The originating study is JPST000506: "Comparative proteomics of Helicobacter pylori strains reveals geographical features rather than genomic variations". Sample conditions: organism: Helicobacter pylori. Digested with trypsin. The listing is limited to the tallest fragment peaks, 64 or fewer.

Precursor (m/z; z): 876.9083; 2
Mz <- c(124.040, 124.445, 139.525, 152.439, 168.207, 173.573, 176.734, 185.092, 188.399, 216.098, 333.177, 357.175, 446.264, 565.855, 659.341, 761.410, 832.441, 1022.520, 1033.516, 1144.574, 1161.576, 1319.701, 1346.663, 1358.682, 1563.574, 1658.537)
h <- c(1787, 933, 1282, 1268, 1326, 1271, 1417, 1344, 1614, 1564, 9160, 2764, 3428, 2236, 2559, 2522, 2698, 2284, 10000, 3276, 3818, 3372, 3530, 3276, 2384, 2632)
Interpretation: GM(ox)TTNAQNGTSDLLGEK, probability 0.90
Mods: oxidation on M2
Formula: C69H117N21O30S
Bonds covered: 6 of 16
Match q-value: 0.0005
Protein: Dihydroorotase (pyrC, P56465)
Organism: Helicobacter pylori
Stretches of unproven order: G1-T4, N5-A6, N8-T10, S11-L13, G15-K17
Matched peaks: y3+ (333.177) | y4+ (446.264) | y7+ (761.410) | y10+ (1033.516) | y11+ (1161.576) | y13+ (1346.663) | internal-TN (216.098)